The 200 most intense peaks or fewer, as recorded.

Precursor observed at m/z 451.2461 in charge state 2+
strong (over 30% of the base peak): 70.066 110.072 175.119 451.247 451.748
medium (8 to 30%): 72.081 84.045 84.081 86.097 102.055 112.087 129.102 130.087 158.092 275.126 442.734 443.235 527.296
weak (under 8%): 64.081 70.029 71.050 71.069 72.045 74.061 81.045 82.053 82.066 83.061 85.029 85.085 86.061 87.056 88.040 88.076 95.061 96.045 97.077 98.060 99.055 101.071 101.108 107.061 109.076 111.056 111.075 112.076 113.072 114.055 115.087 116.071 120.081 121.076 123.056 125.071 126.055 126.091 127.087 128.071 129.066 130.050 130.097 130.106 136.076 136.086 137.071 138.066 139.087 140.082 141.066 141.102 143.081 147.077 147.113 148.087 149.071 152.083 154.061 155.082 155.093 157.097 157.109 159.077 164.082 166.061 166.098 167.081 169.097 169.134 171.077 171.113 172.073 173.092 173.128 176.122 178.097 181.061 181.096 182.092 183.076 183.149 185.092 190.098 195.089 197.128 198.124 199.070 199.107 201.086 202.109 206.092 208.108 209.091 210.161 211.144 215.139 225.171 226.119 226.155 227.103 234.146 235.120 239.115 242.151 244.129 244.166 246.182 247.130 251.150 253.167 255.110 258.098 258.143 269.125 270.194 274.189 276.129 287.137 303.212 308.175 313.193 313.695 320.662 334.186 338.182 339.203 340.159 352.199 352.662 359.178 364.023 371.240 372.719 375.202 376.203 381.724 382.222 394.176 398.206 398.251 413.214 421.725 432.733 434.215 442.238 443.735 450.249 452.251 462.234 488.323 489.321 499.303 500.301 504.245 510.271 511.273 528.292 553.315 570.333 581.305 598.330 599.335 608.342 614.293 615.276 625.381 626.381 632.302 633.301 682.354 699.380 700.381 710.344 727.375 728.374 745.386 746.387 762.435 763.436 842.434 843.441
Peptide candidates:
* RLQEAER, 99%
Modifications: none; Elemental formula: C36H64N14O13; Theoretical neutral mass: 900.4777 Da; Error: -0.1 ppm; Intensity explained: 49%; Bond coverage: 6 of 6; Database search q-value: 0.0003; Species: Saccharomyces cerevisiae; Residues whose order the peaks leave open: none
Matched peaks:
m/z 451.247: parent^2
m/z 451.748: parent^2 M+1
m/z 175.119: y1
m/z 442.734: parent-NH3^2
m/z 102.055: E immonium
m/z 86.097: L/I immonium
m/z 443.235: parent-NH3^2 M+1
m/z 112.087: R-NH3 immonium
m/z 158.092: y1-NH3
m/z 84.045: E-H2O immonium
m/z 527.296: b4
m/z 745.386: y6
m/z 727.375: b6
m/z 452.251: parent^2 M+2
m/z 598.330: b5
m/z 375.202: y3
m/z 699.380: a6
m/z 632.302: y5
m/z 157.109: y1-H2O
m/z 101.071: Q immonium
m/z 510.271: b4-NH3
m/z 728.374: b6 M+1
m/z 176.122: y1 M+1
m/z 746.387: y6 M+1
m/z 442.238: parent-H2O^2
m/z 499.303: a4
m/z 398.251: b3
m/z 581.305: b5-NH3
m/z 287.137: y2-NH3
m/z 253.167: b2-NH3
m/z 710.344: b6-NH3
m/z 504.245: y4
m/z 700.381: a6 M+1
m/z 615.276: y5-NH3
m/z 633.301: y5 M+1
m/z 599.335: b5 M+1
m/z 376.203: y3 M+1
m/z 614.293: y5-H2O
m/z 270.194: b2
m/z 443.735: parent-NH3^2 M+2
m/z 511.273: b4-NH3 M+1

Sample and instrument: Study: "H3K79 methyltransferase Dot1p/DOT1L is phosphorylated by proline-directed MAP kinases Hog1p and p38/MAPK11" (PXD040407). Taxon: Saccharomyces cerevisiae. Digestion was done with trypsin. Spectra from Q Exactive HF.